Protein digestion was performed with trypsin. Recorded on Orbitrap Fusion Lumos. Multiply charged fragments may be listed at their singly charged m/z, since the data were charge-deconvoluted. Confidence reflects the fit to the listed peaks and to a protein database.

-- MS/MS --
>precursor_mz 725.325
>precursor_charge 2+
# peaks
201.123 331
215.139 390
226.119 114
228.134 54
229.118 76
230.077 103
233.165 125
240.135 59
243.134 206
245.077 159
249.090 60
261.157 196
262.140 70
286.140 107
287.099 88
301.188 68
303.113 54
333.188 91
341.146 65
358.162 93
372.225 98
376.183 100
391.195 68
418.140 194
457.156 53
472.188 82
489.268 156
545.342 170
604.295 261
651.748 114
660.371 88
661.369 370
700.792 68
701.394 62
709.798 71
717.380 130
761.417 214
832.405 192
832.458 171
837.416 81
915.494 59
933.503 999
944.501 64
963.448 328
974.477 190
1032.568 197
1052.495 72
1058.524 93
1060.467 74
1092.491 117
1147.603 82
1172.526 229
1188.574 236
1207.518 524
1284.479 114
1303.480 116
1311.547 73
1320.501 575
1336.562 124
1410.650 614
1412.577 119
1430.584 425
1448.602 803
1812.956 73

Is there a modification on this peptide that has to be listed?
Nope.

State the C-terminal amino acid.
Residue: lysine (K).

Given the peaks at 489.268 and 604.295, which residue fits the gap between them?
The separation is 115.027, consistent with aspartate (D) at residue mass 115.027.

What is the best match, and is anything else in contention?
#1 LEDEMDIDLDGGK, probability 99%

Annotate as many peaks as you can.
215.14 [a2]; 230.08 [int(DGG)]; 243.13 [b2]; 261.16 [y3]; 286.14 [int(LDG)]; 358.16 [b3]; 376.18 [y4]; 489.27 [y5]; 604.30 [y6]; 717.38 [y7]; 832.41 [y8]; 963.45 [y9]; 1092.49 [y10]; 1207.52 [y11]; 1336.56 [y12]